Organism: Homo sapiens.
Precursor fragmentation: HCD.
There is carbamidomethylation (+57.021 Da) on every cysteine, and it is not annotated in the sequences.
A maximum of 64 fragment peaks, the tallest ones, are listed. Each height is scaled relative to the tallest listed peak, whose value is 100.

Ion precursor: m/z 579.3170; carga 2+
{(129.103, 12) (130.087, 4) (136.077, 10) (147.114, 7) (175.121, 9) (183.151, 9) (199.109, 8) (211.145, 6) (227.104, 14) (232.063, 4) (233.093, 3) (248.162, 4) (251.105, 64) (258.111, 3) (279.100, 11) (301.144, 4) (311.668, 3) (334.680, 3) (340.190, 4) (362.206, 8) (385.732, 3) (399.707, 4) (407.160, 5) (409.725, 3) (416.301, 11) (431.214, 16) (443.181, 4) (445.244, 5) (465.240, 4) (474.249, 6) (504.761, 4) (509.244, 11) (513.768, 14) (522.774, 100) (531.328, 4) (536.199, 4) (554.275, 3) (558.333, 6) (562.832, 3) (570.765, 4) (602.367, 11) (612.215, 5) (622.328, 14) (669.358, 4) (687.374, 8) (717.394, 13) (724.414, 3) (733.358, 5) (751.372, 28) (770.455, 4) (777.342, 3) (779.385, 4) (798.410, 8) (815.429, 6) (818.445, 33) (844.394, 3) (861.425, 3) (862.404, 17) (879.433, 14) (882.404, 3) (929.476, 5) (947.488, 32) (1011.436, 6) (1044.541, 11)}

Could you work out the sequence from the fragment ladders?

The precursor m/z of 579.3170 at charge 2+ translates to a neutral mass of 1156.619 Da.

Starting from water plus a proton (19.018), the y series reads from the C-terminus:
y1 175.121: +156.103 = R
y3 416.301: +241.180 = a gap that fits K + L/I (order open)
y4 531.328: +115.027 = D
y5 602.367: +71.039 = A
y6 717.394: +115.027 = D
y7 818.445: +101.051 = T
y8 947.488: +129.043 = E
y9 1044.541: +97.053 = P
Subtracting the last y ion from MH+: 113.09 = L/I

Start at 1.007 (a proton) and follow the b series from the N-terminus:
b2 211.145: +210.138 = a gap that fits L/I + P (order open)
b3 340.190: +129.045 = E

The steps fix LPETDAD<gap 241.180>R, where a mass stands for residues that they leave open. Each L may be isoleucine.

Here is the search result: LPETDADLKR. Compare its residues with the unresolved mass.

241.180: LK, 241.179 by calculation
Its calculated mass is 1156.609 Da, and the precursor gives 1156.619.

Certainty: 99%
Fragment ions:
y9^2 522.77
y7 818.45
y8 947.49
y9-H2O^2 513.77
int(PE) 227.10
y6 717.39
y3 416.30
y5 602.37
y9 1044.54
y1 175.12
a2 183.15
int(PE-CO) 199.11
b2 211.15
y8^2 474.25
y8-H2O 929.48
b3 340.19
y4 531.33
y8-H2O^2 465.24
int(PETD) 443.18
y7^2 409.73